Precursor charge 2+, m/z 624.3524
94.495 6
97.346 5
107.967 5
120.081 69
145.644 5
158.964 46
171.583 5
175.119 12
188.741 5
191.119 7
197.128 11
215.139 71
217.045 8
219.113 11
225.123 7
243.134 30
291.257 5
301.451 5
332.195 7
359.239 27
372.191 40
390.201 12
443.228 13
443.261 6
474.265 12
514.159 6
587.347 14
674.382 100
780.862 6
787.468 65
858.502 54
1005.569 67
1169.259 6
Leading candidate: EIFALSIDALR (high, 99%)
Elemental formula: C57H94N14O17; Monoisotopic mass: 1246.6921 Da; Precursor error: -1.5 ppm; Intensity explained: 83%; Backbone bonds with an ion: 8 of 10; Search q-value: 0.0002; Protein: ABC efflux transporter, FtsX-domain permease protein (NVIE_028560, A0A060HPR4); Species: Nitrososphaera viennensis; Order not shown by the fragments: E1-I2, A9-L10
Annotation: imm. F (120.081), y1 (175.119), int. FA-CO (191.119), a2 (215.139), int. FA (219.113), b2-H2O (225.123), b2 (243.134), int. IFA (332.195), y3 (359.239), b3-H2O (372.191), b3 (390.201), b4-H2O (443.228), y4 (474.265), y5 (587.347), y6 (674.382), y7 (787.468), y8 (858.502), y9 (1005.569)

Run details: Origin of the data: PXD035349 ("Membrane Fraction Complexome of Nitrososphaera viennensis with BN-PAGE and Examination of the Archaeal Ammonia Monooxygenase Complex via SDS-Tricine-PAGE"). Taxon: Nitrososphaera viennensis EN76. The digest was prepared with trypsin. The mass spectrometer used for acquisition was Q Exactive HF. Peaks come from MaxQuant's processed lists, in which most multiply charged fragments are given as 1+.